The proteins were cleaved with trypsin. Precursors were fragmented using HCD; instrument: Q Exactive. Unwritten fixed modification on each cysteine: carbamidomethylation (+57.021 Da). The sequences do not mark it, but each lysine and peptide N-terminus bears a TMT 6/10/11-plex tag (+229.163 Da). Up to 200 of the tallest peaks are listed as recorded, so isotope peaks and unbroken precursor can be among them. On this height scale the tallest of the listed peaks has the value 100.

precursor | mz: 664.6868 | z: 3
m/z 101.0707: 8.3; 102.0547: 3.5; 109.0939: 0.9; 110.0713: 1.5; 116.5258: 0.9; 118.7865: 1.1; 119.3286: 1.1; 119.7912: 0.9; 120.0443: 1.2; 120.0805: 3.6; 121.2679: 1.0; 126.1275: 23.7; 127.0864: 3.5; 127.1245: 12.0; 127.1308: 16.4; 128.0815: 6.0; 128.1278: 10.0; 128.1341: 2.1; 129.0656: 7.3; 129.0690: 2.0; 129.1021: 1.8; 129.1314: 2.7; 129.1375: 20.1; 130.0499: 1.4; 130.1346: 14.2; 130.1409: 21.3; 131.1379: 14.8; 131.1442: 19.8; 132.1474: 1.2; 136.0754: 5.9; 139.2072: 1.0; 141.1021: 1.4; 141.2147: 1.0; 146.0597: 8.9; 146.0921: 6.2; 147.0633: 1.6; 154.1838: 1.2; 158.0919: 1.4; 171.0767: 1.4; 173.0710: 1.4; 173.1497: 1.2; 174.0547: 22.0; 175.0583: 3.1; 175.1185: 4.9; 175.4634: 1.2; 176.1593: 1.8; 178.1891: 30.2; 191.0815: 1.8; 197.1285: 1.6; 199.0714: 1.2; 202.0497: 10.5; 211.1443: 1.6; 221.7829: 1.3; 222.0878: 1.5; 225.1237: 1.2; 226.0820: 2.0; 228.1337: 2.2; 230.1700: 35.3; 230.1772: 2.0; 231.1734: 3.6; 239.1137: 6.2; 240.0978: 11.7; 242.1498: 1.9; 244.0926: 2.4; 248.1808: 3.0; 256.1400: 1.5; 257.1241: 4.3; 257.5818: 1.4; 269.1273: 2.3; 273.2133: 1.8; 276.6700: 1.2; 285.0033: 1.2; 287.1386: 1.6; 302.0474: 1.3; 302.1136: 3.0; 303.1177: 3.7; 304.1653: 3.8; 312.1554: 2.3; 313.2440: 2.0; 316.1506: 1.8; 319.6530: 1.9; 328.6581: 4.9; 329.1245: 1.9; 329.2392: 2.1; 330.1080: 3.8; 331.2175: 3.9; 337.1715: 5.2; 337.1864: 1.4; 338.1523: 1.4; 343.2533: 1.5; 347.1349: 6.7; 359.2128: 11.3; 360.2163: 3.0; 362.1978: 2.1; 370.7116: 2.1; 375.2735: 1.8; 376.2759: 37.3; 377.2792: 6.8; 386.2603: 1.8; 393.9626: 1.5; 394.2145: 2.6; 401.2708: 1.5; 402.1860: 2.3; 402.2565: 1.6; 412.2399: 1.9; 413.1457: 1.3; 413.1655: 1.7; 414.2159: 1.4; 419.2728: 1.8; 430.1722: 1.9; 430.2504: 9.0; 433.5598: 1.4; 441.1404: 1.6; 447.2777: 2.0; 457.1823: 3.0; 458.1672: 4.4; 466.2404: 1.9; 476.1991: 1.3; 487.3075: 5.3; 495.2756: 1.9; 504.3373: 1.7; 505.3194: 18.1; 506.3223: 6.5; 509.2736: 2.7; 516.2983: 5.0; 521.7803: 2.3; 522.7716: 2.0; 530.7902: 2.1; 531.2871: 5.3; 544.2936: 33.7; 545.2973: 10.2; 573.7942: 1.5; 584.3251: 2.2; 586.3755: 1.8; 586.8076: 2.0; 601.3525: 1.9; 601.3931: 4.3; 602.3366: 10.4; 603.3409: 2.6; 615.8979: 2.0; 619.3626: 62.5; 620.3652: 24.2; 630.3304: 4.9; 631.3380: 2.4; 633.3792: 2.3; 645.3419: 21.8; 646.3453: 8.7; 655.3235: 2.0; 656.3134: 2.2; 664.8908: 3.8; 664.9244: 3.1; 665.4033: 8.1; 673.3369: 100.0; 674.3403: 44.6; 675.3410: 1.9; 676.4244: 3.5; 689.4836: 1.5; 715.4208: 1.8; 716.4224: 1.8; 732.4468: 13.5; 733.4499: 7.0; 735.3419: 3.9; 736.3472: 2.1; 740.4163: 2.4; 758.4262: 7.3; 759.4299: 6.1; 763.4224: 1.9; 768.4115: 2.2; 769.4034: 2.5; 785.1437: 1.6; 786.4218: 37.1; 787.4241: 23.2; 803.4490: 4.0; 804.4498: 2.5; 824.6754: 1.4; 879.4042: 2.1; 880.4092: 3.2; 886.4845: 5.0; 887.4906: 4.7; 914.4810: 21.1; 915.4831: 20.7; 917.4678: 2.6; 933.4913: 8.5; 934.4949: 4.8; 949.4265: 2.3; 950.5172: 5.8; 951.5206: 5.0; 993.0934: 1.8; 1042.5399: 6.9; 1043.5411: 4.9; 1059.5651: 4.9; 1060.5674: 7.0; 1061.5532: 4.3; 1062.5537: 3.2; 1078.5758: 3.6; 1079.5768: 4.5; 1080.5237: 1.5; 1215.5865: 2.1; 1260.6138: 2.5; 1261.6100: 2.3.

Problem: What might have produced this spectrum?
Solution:
1. EANELQQW(diox)INEK, probable

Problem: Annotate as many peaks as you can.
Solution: immonium Q at 101.0707 | immonium E at 102.0547 | reporter at 126.1275 | reporter at 127.1245 | reporter at 127.1308 | reporter at 128.1278 | reporter at 128.1341 | reporter at 129.1314 | reporter at 129.1375 | reporter at 130.1346 | reporter at 130.1409 | reporter at 131.1379 | reporter at 131.1442 | reporter isotope at 132.1474 | int NE-H2O at 226.0820 | int IN at 228.1337 | cleaved tag at 230.1700 | cleaved tag isotope at 231.1734 | int LQ at 242.1498 | int NE at 244.0926 | int QQ at 257.1241 | a1 at 331.2175 | int QW(diox) at 347.1349 | b1 at 359.2128 | b1 isotope at 360.2163 | y1 at 376.2759 | y1 isotope at 377.2792 | a2 at 402.2565 | b2-H2O at 412.2399 | b2 at 430.2504 | y2-H2O at 487.3075 | y2 at 505.3194 | y2 isotope at 506.3223 | a3 at 516.2983 | y6-H2O++ at 530.7902 | b3 at 544.2936 | b3 isotope at 545.2973 | y3-H2O at 601.3525 | y3-NH3 at 602.3366 | y3-NH3 isotope at 603.3409 | y3 at 619.3626 | y3 isotope at 620.3652 | a4 at 645.3419 | a4 isotope at 646.3453 | b4-H2O at 655.3235 | b4-NH3 at 656.3134 | b4 at 673.3369 | b4 isotope at 674.3403 | b4 2nd isotope at 675.3410 | y4-NH3 at 715.4208 | y4 at 732.4468 | y4 isotope at 733.4499 | a5 at 758.4262 | a5 isotope at 759.4299 | b5-H2O at 768.4115 | b5 at 786.4218 | b5 isotope at 787.4241 | a6 at 886.4845 | a6 isotope at 887.4906 | b6 at 914.4810 | b6 isotope at 915.4831 | y5-NH3 at 933.4913 | y5-NH3 isotope at 934.4949 | y5 at 950.5172 | y5 isotope at 951.5206 | b7 at 1042.5399 | b7 isotope at 1043.5411 | y6-H2O at 1060.5674 | y6-NH3 at 1061.5532 | y6-NH3 isotope at 1062.5537 | y6 at 1078.5758 | y6 isotope at 1079.5768 | b8 at 1260.6138 | b8 isotope at 1261.6100

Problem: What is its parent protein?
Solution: Spectrin alpha chain, non-erythrocytic 1 (SPTAN1, Q13813), residues 1099 to 1110.

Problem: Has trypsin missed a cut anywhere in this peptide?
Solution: The peptide contains none.

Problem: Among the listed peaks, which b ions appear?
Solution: b1, b2, b3, b4, b5, b6, b7 and b8.